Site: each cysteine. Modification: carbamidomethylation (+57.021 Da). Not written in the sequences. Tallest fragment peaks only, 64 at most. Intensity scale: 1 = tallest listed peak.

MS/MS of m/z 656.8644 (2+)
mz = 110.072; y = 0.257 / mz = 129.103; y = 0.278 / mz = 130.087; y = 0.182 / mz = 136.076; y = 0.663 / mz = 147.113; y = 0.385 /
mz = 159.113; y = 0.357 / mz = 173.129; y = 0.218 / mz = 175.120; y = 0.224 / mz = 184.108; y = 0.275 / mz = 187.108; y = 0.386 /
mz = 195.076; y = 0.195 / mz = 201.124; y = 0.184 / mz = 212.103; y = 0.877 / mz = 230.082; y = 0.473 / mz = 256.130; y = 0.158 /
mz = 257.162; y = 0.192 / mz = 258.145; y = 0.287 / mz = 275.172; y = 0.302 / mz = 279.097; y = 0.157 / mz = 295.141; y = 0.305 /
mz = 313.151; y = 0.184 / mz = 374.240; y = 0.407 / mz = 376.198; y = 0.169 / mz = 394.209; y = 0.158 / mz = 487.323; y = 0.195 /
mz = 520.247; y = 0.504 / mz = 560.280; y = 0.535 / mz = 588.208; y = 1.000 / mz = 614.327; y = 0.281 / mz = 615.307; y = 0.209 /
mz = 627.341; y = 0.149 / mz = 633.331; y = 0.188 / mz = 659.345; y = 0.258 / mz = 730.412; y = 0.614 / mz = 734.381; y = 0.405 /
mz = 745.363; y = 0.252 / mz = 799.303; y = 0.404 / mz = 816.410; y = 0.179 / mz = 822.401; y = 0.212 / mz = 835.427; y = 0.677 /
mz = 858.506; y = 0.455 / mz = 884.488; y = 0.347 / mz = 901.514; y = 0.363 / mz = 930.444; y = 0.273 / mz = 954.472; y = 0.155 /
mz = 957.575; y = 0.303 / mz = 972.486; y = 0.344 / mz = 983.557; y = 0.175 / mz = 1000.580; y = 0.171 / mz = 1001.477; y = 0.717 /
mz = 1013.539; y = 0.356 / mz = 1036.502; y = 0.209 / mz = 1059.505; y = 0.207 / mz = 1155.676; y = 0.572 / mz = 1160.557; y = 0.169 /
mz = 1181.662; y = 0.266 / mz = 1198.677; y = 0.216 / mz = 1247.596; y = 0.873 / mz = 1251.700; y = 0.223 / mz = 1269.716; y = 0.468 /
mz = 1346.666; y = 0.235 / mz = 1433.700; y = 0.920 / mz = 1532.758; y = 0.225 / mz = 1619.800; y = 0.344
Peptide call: NPTVK(+43.01)NEIVQK
Confidence in the match: 90%
Modifications: carbamylation on K5 | Theoretical neutral mass: 1311.7147 Da | Error: -0.3 ppm | Cleavages seen: 9 of 10 | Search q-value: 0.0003 | Observed mass: 1311.714 Da
Interpreted peaks:
mz,ion
147.113,y1
275.172,y2
374.240,y3
487.323,y4
730.412,y6
901.514,y7
1000.580,y8
1198.677,y10
212.103,b2
313.151,b3
129.103,y1-H2O
130.087,y1-NH3
257.162,y2-H2O
258.145,y2-NH3
884.488,y7-NH3
983.557,y8-NH3
1181.662,y10-NH3
195.076,b2-NH3
295.141,b3-H2O
394.209,b4-H2O
184.108,a2

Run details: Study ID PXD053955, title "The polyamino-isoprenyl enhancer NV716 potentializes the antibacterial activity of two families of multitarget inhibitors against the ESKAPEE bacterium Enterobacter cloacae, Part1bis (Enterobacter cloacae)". The specimen is from Enterobacter cloacae. The study tests whether the membrane-permeabilizing enhancer NV716 lets oxadiazolone (OX) and cyclipostin/cyclophostin (CyC) inhibitors act on Enterobacter cloacae. It identifies their protein targets by click-chemistry activity-based protein profiling. Cultures were treated with alkyne probes iBPyneOX or CyC32yne plus NV716, or DMSO plus NV716 as the control. Biotin-clicked proteins were enriched on streptavidin and compared by label-free quantification. Sample conditions: strain: ATCC 23355; material: cell lysate; extract: streptavidin enrichment of click-labelled proteins. Digestion of the proteins employed trypsin. Instrument used: Q Exactive Plus. Processing: isotope clusters collapsed and converted to charge 1; other peaks left as measured.